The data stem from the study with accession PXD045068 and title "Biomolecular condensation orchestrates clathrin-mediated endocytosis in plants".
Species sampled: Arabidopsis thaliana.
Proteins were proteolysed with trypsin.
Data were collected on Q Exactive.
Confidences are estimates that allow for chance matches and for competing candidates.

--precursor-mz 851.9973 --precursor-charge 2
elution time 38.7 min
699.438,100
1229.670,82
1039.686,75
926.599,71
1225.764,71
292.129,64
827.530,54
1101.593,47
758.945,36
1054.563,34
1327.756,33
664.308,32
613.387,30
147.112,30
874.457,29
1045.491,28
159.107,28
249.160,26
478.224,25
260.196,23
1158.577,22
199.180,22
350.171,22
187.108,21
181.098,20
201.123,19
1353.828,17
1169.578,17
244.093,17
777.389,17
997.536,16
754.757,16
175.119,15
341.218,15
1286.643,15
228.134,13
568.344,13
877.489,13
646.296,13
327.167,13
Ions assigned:
147.112: y1
260.196: y2
699.438: y6
827.530: y7
926.599: y8
1039.686: y9
1225.764: y10
613.387: y10²⁺
1353.828: y11
758.945: y12²⁺
187.108: b2
350.171: b3
478.224: b4
664.308: b5
777.389: b6
1101.593: b9
1229.670: b10
646.296: b5-H2O
292.129: internal-YQ
327.167: internal-PQT
Sequence: SVYQWIVKPQTIIK, probability 0.99
PTMs: none
Elemental formula: C82H131N19O20
Precursor mass error: -1.0 ppm
Matched intensity: 67%
Cleavages seen: 11 of 13
Residues the ladder does not order: S1-V2, T11-I12